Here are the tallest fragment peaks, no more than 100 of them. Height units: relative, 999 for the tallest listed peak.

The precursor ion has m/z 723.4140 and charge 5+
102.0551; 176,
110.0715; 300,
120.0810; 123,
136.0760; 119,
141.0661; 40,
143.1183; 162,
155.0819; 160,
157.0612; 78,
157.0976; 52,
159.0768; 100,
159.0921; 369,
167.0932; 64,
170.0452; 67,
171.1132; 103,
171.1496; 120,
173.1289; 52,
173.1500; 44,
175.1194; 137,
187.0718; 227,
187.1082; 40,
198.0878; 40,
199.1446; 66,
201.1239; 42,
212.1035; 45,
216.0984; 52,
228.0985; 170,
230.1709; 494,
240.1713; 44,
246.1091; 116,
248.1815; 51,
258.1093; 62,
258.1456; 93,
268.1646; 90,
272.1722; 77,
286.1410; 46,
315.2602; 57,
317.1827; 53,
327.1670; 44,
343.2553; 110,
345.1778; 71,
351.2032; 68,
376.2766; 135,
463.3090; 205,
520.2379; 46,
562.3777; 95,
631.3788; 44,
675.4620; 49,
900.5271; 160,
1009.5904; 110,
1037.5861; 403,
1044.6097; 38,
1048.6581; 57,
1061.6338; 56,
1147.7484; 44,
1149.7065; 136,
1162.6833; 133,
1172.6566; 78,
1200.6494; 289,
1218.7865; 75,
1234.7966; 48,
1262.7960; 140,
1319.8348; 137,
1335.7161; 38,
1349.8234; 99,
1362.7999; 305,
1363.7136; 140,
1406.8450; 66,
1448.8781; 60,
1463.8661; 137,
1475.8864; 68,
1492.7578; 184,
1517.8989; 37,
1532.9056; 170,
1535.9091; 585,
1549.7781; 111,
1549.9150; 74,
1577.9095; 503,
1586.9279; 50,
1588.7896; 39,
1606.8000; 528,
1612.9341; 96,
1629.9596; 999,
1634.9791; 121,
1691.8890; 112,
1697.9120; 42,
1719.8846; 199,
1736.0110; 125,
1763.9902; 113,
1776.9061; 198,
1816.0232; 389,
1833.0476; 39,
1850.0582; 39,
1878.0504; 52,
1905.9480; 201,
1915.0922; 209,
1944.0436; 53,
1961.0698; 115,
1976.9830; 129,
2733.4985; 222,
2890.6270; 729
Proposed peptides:
  (tmt)-IGSGK(tmt)FTLSGGNWNTVSETAK(tmt)DLVSK(tmt) (very high)
PTMs: a TMT 6/10/11-plex tag on the N-terminus, a TMT 6/10/11-plex tag on K5, a TMT 6/10/11-plex tag on K21 and a TMT 6/10/11-plex tag on K26 | Elemental formula: C150[13C]16H270N36[15N]4O48 | Precursor error: +0.0 ppm | Share of listed intensity explained: 33% | Cleavages seen: 20 of 25 | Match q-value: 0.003 | Protein match: Ribosomal protein S6 kinase alpha-1 (RPS6KA1, Q15418) | Residues: 629-654 | Protein's organism: Homo sapiens | Precursor neutral mass: 3612.034 Da | Residues the ladder does not order: G2-F6, K21-D22
Peak assignments:
376.2766  y1
463.3090  y2
562.3777  y3
675.4620  y4
1147.7484  y6
1218.7865  y7
1319.8348  y8
1448.8781  y9
1535.9091  y10
1634.9791  y11
1736.0110  y12
1850.0582  y13
343.2553  b1
1048.6581  b6
1149.7065  b7
1262.7960  b8
1349.8234  b9
1406.8450  b10
1463.8661  b11
1577.9095  b12
1763.9902  b13
1517.8989  y10-H2O
1833.0476  y13-NH3
1961.0698  b15-H2O
315.2602  a1
1234.7966  a8
1549.9150  a12
258.1456  internal-LSG
102.0551  immonium E
120.0810  immonium F
159.0921  immonium W
230.1709  whole tag

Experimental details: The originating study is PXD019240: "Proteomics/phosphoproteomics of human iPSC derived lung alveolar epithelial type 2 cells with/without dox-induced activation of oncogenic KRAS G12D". The sample was sourced from Homo sapiens. Sample conditions: strain: iPSC line with NKX2-1 GFP and SFTPC tdTomato reporters; material: iPSC-derived alveolar epithelial type 2 cells; genotype: doxycycline-inducible KRAS G12D in AAVS1; extract: whole proteome; tmt mix: doxycycline vs vehicle. Proteins were digested with trypsin. The mass spectrometer was Q Exactive HF-X. Processing: isotope clusters collapsed and converted to charge 1; other peaks left as measured.